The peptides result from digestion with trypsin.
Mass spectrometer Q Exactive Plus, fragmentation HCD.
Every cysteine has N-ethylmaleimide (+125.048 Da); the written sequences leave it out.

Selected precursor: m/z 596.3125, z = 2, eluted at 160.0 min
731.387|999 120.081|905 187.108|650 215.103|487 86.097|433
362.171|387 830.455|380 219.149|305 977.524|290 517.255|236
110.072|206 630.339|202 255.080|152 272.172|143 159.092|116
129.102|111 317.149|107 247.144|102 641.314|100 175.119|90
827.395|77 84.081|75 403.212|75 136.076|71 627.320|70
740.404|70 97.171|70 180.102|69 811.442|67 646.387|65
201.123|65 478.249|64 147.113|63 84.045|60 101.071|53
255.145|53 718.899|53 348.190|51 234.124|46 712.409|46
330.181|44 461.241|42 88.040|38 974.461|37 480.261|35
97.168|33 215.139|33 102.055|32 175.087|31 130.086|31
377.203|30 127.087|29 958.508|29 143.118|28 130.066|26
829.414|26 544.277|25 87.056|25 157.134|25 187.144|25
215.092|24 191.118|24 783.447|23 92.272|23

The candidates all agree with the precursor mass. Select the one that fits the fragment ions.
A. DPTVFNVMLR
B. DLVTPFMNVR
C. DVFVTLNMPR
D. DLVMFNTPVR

C

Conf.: 0.99
Peak annotations: 86.097 (imm(L/I)); 87.056 (imm(N)); 88.040 (a1); 120.081 (imm(F)); 175.119 (y1); 187.108 (a2); 187.144 (int. TL-CO); 201.123 (int. VT); 215.103 (b2); 215.139 (int. TL); 219.149 (int. VF-CO); 247.144 (int. VF); 255.145 (y2-NH3); 272.172 (y2); 330.181 (int. FVT-H2O); 348.190 (int. FVT); 362.171 (b3); 403.212 (y3); 461.241 (b4); 480.261 (y8-H2O++); 517.255 (y4); 544.277 (b5-H2O); 630.339 (y5); 731.387 (y6); 830.455 (y7); 977.524 (y8)